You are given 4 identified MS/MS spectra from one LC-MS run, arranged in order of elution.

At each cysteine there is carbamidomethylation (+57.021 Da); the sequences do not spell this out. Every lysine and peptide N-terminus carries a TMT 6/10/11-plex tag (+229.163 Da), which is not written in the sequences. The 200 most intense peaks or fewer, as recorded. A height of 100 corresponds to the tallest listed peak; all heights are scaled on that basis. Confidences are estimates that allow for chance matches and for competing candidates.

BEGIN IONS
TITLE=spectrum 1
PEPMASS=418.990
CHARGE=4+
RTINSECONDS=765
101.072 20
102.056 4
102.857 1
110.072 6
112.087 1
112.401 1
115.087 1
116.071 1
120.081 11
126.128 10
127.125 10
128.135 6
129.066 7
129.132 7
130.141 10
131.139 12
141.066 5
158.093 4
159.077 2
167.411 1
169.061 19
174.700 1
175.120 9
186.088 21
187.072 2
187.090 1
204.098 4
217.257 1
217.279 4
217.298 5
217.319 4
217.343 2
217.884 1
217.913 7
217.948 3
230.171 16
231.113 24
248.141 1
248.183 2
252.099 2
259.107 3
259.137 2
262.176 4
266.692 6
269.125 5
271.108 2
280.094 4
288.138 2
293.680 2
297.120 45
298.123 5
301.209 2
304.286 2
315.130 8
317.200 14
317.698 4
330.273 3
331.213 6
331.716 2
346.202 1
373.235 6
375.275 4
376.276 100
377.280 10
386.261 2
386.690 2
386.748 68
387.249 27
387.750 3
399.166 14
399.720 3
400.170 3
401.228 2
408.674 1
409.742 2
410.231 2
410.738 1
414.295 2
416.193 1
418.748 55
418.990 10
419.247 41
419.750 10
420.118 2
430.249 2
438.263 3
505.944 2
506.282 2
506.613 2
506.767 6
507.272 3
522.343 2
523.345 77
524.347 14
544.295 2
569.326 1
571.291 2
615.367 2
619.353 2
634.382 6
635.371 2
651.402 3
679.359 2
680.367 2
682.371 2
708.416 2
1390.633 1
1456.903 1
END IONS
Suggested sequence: AERPDVDEKR
Conf.: probable, 90%
Marked peaks: y1 at 175.120, y2^2 at 266.692, y3^2 at 331.213, y5^2 at 438.263, y7^2 at 544.295, b1 at 301.209, b2 at 430.249, b3^2 at 293.680, b5^2 at 399.720, b7^2 at 506.767, b8^2 at 571.291, y1-NH3 at 158.093, b3-NH3 at 569.326, parent^4 at 418.990, imm. E at 102.056, imm. R-NH3 at 112.087, whole tag at 230.171, tag reporter at 126.128, tag reporter at 127.125, tag reporter at 128.135, tag reporter at 129.132, tag reporter at 130.141, tag reporter at 131.139, y3^2 iso1 at 331.716, b7^2 iso1 at 507.272

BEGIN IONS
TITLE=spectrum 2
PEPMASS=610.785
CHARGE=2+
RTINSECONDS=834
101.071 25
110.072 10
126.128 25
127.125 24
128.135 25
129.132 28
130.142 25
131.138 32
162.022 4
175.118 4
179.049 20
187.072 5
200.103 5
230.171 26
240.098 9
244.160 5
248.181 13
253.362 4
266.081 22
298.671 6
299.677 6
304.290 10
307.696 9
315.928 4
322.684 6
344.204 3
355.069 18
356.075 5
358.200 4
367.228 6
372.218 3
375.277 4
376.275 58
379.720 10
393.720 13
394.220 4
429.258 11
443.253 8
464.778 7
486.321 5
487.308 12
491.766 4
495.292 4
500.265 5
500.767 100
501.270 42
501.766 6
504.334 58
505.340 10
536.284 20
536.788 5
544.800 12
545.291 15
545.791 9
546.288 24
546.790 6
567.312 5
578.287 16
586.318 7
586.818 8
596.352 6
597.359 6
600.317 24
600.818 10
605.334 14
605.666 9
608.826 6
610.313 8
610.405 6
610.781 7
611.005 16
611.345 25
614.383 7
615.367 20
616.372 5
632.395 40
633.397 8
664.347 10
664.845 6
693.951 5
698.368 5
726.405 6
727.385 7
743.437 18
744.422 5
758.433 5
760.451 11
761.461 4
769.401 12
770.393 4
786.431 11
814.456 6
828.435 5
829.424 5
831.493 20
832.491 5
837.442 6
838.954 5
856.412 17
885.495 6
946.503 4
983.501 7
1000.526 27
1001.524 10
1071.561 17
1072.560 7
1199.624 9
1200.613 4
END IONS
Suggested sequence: HQTMEVSC
Conf.: probable, 90%
Marked peaks: y1 at 179.049, y2 at 266.081, b1 at 367.228, b2 at 495.292, b4 at 727.385, b5 at 856.412, parent^2 at 610.781, imm. Q at 101.071, imm. H at 110.072, whole tag at 230.171, tag reporter at 126.128, tag reporter at 127.125, tag reporter at 128.135, tag reporter at 129.132, tag reporter at 130.142, tag reporter at 131.138
Likely interfering peptide: REEAAVDAQQQK, charge 3, m/z 611.01; its peaks: y1 at 376.275, y2 at 504.334, y3 at 632.395, y4 at 760.451, b5 at 786.431, y5 at 831.493, b6 at 885.495, b7 at 1000.526, b8 at 1071.561, b9 at 1199.624

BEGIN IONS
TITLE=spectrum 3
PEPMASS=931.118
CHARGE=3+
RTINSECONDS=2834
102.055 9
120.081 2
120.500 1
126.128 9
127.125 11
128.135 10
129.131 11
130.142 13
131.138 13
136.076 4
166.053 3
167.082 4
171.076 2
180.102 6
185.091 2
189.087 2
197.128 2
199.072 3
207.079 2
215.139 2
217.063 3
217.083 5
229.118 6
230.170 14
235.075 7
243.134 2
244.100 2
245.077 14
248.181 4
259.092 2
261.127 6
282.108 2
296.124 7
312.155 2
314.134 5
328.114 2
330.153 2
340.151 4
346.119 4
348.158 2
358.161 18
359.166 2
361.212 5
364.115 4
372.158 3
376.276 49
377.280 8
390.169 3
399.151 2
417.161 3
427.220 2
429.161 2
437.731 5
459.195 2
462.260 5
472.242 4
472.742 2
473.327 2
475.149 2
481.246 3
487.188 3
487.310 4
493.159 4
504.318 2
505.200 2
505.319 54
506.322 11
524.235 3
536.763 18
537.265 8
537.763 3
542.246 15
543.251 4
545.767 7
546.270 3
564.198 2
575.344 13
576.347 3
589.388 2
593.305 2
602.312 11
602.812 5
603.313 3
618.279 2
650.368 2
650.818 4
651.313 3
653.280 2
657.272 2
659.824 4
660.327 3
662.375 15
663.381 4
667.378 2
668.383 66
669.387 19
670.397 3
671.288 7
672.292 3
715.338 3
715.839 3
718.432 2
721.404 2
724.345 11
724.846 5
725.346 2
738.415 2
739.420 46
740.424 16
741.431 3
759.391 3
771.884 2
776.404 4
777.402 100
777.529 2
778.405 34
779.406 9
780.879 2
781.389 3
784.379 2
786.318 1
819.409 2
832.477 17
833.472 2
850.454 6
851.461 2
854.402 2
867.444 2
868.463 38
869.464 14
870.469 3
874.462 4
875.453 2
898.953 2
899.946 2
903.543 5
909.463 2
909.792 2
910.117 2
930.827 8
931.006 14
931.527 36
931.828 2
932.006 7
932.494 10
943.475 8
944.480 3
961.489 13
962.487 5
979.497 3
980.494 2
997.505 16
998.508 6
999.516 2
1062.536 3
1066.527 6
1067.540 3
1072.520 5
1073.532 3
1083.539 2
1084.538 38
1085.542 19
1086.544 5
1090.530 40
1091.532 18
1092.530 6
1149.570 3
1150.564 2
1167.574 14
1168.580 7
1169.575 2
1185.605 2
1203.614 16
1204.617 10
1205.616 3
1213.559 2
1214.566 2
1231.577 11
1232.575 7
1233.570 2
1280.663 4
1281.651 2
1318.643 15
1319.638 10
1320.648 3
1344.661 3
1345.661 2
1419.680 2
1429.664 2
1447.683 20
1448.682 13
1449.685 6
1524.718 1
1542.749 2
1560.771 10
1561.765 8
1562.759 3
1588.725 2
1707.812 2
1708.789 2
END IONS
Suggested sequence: MTLSDPSELDELM[Oxidation]SEEAYEK
Conf.: confident, 99%
Marked peaks: y1 at 376.276, y2 at 505.319, y3 at 668.383, y4 at 739.420, y5 at 868.463, y6 at 997.505, y7 at 1084.538, y8 at 1231.577, y9 at 1344.661, y11 at 1588.725, b1 at 361.212, b2 at 462.260, b3 at 575.344, b4 at 662.375, b5 at 777.402, b6 at 874.462, b7 at 961.489, b8 at 1090.530, b9 at 1203.614, b10 at 1318.643, b11 at 1447.683, b12 at 1560.771, b13 at 1707.812, y2-H2O at 487.310, y3-H2O at 650.368, y4-H2O at 721.404, y5-H2O at 850.454, y6-H2O at 979.497, y7-H2O at 1066.527, y8-CH4SO at 1167.574, y8-H2O at 1213.559, y9-CH4SO at 1280.663, b5-H2O at 759.391, b7-H2O at 943.475, b8-H2O at 1072.520, b9-H2O at 1185.605, b11-H2O at 1429.664, b12-H2O at 1542.749, a8 at 1062.536, internal PS-H2O at 167.082, internal PS at 185.091, internal SE-CO at 189.087, internal TL-H2O at 197.128, internal SE-H2O at 199.072, internal M[Oxidation]S-CO at 207.079, internal TL at 215.139, internal M[Oxidation]S-H2O at 217.063, internal SE at 217.083, internal LD at 229.118, internal M[Oxidation]S at 235.075, internal EL at 243.134, internal DE at 245.077, internal EE at 259.092, internal LM[Oxidation] at 261.127, internal PSE-H2O at 296.124, internal PSE at 314.134, internal ELD-H2O at 340.151, internal LM[Oxidation]S at 348.158, internal ELD at 358.161, internal ELM[Oxidation]-H2O at 372.158, internal ELM[Oxidation] at 390.169, internal SEEA at 417.161, internal PSEL at 427.220, internal DPSE at 429.161, internal M[Oxidation]SEE at 493.159, internal DELM[Oxidation] at 505.200, internal PSELD at 542.246, internal PSELDE at 671.288, imm. E at 102.055, imm. Y at 136.076, whole tag at 230.170, tag reporter at 126.128, tag reporter at 127.125, tag reporter at 128.135, tag reporter at 129.131, tag reporter at 130.142, tag reporter at 131.138, internal ELD iso1 at 359.166, y1 iso1 at 377.280, y2 iso1 at 506.322, internal PSELD iso1 at 543.251, b3 iso1 at 576.347, b4 iso1 at 663.381, y3 iso1 at 669.387, y3 iso2 at 670.397, internal PSELDE iso1 at 672.292, y4 iso1 at 740.424, y4 iso2 at 741.431, b5 iso1 at 778.405, b5 iso2 at 779.406, y5-H2O iso1 at 851.461, y5 iso1 at 869.464, y5 iso2 at 870.469, b7-H2O iso1 at 944.480, b7 iso1 at 962.487, y6-H2O iso1 at 980.494, y6 iso1 at 998.508, y6 iso2 at 999.516, y7-H2O iso1 at 1067.540, b8-H2O iso1 at 1073.532, y7 iso1 at 1085.542, y7 iso2 at 1086.544, b8 iso1 at 1091.532, b8 iso2 at 1092.530, y8-CH4SO iso1 at 1168.580, y8-CH4SO iso2 at 1169.575, b9 iso1 at 1204.617, b9 iso2 at 1205.616, y8-H2O iso1 at 1214.566, y8 iso1 at 1232.575, y8 iso2 at 1233.570, b10 iso1 at 1319.638, b10 iso2 at 1320.648, y9 iso1 at 1345.661, b11 iso1 at 1448.682, b11 iso2 at 1449.685, b12 iso1 at 1561.765, b12 iso2 at 1562.759

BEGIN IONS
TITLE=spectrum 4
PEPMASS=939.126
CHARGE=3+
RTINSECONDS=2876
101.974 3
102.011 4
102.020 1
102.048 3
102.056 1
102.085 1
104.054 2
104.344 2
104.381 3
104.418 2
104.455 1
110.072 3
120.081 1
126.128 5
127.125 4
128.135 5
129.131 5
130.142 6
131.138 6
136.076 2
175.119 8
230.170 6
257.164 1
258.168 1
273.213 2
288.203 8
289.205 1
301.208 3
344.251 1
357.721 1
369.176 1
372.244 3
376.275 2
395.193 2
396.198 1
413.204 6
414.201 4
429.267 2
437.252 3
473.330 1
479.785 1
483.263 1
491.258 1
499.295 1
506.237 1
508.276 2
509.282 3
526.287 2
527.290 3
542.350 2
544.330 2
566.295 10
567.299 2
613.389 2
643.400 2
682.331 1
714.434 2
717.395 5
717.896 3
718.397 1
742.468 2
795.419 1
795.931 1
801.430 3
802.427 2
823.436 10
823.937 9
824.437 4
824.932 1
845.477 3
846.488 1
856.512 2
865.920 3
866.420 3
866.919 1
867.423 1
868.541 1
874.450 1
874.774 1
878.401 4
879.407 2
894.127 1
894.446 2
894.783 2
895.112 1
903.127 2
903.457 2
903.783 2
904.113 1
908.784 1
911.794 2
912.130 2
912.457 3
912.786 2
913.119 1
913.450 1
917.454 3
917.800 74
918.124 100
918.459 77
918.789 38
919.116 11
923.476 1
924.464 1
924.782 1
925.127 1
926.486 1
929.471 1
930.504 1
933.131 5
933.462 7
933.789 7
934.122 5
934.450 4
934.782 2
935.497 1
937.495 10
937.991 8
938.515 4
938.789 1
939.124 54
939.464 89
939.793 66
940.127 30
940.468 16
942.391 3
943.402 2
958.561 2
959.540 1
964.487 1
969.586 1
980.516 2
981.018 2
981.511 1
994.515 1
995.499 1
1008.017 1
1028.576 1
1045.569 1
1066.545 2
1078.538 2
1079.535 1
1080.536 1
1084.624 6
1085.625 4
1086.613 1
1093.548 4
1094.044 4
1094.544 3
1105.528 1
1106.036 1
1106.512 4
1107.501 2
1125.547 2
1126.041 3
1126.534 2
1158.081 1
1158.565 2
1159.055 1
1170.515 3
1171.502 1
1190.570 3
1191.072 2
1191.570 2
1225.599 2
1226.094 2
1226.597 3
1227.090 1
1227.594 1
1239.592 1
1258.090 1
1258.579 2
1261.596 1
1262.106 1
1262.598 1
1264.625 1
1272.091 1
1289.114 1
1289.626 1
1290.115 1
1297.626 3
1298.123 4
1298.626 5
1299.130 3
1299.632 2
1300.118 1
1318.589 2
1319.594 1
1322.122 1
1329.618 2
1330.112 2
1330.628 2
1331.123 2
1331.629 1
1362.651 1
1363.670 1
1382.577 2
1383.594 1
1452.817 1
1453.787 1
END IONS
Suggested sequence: AAGLATMISTMRPDIDNM[Oxidation]DEYVR
Conf.: confident, 99%
Marked peaks: y1 at 175.119, y3 at 437.252, y4 at 566.295, y7 at 942.391, y9 at 1170.515, y22^2 at 1258.090, b1 at 301.208, b2 at 372.244, b3 at 429.267, b4 at 542.350, b5 at 613.389, b6 at 714.434, b7 at 845.477, b8 at 958.561, b12^2 at 717.395, b14^2 at 823.436, b16^2 at 937.495, b17^2 at 994.515, b19^2 at 1125.547, y2-NH3 at 257.164, y7-CH4SO at 878.401, y9-CH4SO at 1106.512, y11-CH4SO at 1318.589, y22-CH4SO^2 at 1226.094, a1 at 273.213, a2 at 344.251, parent-CH4SO^3 at 917.800, parent-H2O^3 at 933.131, parent^3 at 939.124, imm. E at 102.056, imm. M at 104.054, imm. Y at 136.076, whole tag at 230.170, tag reporter at 126.128, tag reporter at 127.125, tag reporter at 128.135, tag reporter at 129.131, tag reporter at 130.142, tag reporter at 131.138, y4 iso1 at 567.299, b12^2 iso1 at 717.896, b12^2 iso2 at 718.397, b14^2 iso1 at 823.937, b14^2 iso2 at 824.437, b14^2 iso3 at 824.932, y7-CH4SO iso1 at 879.407, parent-H2O^3 iso1 at 933.462, parent-H2O^3 iso2 at 933.789, parent-H2O^3 iso3 at 934.122, b16^2 iso1 at 937.991, parent^3 iso1 at 939.464, parent^3 iso2 at 939.793, parent^3 iso3 at 940.127, y7 iso1 at 943.402, b19^2 iso1 at 1126.041, b19^2 iso2 at 1126.534, y22-CH4SO^2 iso1 at 1226.597, y22-CH4SO^2 iso2 at 1227.090, y22-CH4SO^2 iso3 at 1227.594, y11-CH4SO iso1 at 1319.594

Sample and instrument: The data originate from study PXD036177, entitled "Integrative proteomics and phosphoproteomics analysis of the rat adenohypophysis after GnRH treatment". Organism: Rattus norvegicus. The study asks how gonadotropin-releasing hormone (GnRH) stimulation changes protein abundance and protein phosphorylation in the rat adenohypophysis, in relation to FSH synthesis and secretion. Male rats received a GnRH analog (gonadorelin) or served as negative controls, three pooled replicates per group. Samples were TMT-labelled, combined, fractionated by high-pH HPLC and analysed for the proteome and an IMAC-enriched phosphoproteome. Recorded for this sample: material: adenohypophysis; multiplexed conditions: negative control and GnRH (gonadorelin) treated. The sample was digested using trypsin. Note that the data were acquired on Q Exactive HF with HCD fragmentation.